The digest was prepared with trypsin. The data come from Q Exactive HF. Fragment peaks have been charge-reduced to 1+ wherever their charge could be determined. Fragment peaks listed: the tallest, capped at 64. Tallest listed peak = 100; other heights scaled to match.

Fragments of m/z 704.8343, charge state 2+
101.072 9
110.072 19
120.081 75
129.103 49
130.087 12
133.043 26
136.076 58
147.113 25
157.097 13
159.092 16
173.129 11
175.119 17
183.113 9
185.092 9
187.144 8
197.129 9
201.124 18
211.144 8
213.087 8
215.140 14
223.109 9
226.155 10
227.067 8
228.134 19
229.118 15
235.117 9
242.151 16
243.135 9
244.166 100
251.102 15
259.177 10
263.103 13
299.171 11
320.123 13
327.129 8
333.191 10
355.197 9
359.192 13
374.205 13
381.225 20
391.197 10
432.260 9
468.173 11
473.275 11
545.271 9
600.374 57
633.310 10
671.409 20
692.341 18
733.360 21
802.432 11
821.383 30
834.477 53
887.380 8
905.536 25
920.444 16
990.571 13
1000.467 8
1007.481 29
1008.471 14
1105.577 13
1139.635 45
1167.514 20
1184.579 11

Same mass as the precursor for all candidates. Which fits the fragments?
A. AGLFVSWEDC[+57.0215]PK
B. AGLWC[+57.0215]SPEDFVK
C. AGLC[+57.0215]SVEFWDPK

Answer: C (AGLC[+57.0215]SVEFWDPK). Matched b and y fragment ions: 4 for A, 3 for B and 10 for C.

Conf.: 0.99
Matched peaks:
147.113  y1
244.166  y2
359.192  y3
545.271  y4
692.341  y5
821.383  y6
920.444  y7
1007.481  y8
1167.514  y9
242.151  b3
129.103  y1-18
130.087  y1-17
226.155  y2-18
101.072  a2
120.081  immonium F
133.043  immonium C(cam)
159.092  immonium W